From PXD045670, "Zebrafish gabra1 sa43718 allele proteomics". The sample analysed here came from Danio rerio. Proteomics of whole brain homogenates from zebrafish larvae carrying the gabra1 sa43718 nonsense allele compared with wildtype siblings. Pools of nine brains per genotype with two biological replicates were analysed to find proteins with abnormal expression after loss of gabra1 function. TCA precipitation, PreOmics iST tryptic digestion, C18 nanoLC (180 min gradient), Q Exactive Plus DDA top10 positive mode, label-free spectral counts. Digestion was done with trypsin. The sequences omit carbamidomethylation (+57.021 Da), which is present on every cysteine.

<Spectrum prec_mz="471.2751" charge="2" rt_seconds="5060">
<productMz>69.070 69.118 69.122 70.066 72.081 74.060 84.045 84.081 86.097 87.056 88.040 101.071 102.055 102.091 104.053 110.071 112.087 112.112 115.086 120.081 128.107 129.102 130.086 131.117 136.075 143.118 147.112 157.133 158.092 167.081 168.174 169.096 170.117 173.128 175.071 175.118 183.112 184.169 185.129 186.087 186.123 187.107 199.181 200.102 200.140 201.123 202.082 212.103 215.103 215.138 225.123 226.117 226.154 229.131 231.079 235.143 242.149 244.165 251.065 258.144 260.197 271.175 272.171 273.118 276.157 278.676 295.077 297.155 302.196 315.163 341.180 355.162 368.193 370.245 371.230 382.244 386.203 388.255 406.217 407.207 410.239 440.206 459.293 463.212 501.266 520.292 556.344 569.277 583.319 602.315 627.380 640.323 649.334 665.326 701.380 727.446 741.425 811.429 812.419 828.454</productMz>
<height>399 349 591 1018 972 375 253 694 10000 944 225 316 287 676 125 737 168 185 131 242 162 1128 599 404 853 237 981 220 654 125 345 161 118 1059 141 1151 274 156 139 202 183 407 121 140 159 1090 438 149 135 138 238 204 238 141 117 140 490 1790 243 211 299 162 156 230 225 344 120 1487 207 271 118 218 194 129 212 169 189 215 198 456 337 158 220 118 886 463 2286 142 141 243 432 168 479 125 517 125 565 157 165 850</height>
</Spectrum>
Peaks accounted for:
86.097  imm(L/I)
556.344  y5
297.155  b3-H2O
129.102  y1-H2O
201.123  b2
173.128  a2
70.066  imm(P)
147.112  y1
87.056  imm(N)
828.454  y8
84.081  imm(K-NH3)
158.092  int NA-CO
130.086  y1-NH3
741.425  y7
242.149  int QI
202.082  int SN
627.380  y6
278.676  y5++
410.239  int PAQI
101.071  imm(Q)
260.197  y2
183.112  b2-H2O
315.163  b3
84.045  imm(Q-NH3)
273.118  int SNA
459.293  y4
388.255  y3
371.230  y3-NH3
186.087  int NA
406.217  y8-NH3++
368.193  b4-H2O
386.203  b4
169.096  int AP
811.429  y8-NH3
200.102  int AQ
370.245  y3-H2O
665.326  b7-NH3
Peptide call: ISNAPAQIK
Estimated confidence: almost certain, 99%
Mods: none
Theoretical neutral mass: 940.5342 Da
Intensity explained: 60%
Bond coverage: 8 of 8
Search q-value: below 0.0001
Species: Danio rerio
Order not fixed by the main ion series: none